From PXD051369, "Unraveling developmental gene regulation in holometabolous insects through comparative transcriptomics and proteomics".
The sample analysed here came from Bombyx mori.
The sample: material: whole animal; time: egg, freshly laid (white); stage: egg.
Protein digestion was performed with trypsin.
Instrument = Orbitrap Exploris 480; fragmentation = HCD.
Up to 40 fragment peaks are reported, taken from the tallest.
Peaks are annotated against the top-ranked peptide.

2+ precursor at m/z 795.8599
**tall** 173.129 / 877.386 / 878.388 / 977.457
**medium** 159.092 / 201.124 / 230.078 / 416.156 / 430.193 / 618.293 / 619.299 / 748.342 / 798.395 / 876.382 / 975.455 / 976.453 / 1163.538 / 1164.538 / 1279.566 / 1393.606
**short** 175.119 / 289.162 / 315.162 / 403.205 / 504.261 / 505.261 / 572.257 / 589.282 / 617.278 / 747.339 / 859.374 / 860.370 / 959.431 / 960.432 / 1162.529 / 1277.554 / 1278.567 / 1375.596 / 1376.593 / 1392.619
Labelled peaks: {"175.119": "y1", "289.162": "y2", "403.205": "y3", "618.293": "y5", "747.339": "y6", "876.382": "y7", "975.455": "y8", "201.124": "b2", "430.193": "b4", "173.129": "a2", "416.156": "int(NDW)", "159.092": "imm(W)"}
Proposed sequence: SINDWVEENTNNR
Assignment confidence: secure, 99%
Alternative assignments: none
Elemental formula: C65H99N21O26 | Calculated monoisotopic mass: 1589.7070 Da | Error: -1.1 ppm | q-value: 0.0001 | Stretches of unproven order: S1-I2, N3-D4, N9-T10